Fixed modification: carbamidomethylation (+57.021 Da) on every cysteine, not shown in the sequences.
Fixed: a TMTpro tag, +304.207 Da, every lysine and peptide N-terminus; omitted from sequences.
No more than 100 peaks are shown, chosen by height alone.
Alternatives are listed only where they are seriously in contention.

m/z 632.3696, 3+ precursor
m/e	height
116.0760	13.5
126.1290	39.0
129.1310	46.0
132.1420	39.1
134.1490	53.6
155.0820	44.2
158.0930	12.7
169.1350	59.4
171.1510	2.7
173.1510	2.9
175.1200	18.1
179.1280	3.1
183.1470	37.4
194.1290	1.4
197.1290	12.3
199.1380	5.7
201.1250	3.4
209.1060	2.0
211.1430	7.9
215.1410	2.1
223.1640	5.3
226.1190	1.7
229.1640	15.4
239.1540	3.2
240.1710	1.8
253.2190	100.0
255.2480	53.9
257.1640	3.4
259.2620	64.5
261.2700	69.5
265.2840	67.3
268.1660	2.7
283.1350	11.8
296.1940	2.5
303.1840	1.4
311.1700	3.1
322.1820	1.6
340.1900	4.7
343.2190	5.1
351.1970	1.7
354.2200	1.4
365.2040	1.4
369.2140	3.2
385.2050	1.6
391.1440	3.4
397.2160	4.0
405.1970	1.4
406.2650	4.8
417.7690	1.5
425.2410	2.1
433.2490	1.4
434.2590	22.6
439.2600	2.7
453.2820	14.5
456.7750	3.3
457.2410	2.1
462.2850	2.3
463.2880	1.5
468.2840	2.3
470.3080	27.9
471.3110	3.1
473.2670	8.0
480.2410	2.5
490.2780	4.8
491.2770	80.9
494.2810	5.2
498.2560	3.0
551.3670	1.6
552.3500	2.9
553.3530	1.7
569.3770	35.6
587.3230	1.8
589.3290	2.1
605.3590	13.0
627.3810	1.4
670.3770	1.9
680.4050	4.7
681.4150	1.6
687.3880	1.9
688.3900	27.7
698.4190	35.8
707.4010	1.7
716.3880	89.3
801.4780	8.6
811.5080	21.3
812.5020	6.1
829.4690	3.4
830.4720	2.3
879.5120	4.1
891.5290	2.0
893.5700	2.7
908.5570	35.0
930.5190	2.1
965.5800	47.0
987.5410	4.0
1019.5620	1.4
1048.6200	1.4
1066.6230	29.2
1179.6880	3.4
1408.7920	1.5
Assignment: EGPQITGPIEVPVVR
Match confidence: almost certain, 99%
Alternatives: none found
PTMs: only the fixed ones
Elemental formula: C79[13C]7H144N20[15N]2O25
Monoisotopic mass: 1894.0849 Da
Explained intensity: 63%
Bonds covered: 11 of 14
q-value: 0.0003
Precursor neutral mass: 1894.087 Da
Termini: one end was not made by the enzyme
Order not fixed by the main ion series: P3-Q4, P12-V14
Identified fragments:
126.13 → reporter ion
129.13 → reporter ion
132.14 → reporter ion
134.15 → reporter ion
155.08 → internal-GP
158.09 → y1-NH3
169.14 → internal-VP-CO
175.12 → y1
183.15 → internal-PI-CO
197.13 → internal-VP
211.14 → internal-PI
215.14 → internal-IT
226.12 → internal-PQ
257.16 → y2-NH3
268.17 → internal-GPI
296.19 → internal-VPV
369.21 → internal-ITGP
406.27 → a1
425.24 → internal-EVPV
434.26 → b1
453.28 → y4-NH3
470.31 → y4
471.31 → y4 M+1
473.27 → b2-H2O
491.28 → b2
552.35 → y5-NH3
553.35 → y5-NH3 M+1
569.38 → y5
680.41 → y6-H2O
688.39 → a4
698.42 → y6
716.39 → b4
801.48 → a5
811.51 → y7
829.47 → b5
830.47 → b5 M+1
891.53 → y8-NH3
908.56 → y8
930.52 → b6
965.58 → y9
987.54 → b7
1048.62 → y10-H2O
1066.62 → y10

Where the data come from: Organism: Cricetulus griseus. Recorded for this sample: run type: fraction series; strain: CHO-K1 GS; material: cells; extract: tryptic peptides, high pH reversed-phase fraction; fraction: fraction 2. The peptides come from proteins digested with trypsin. Spectrometer: timsTOF Pro.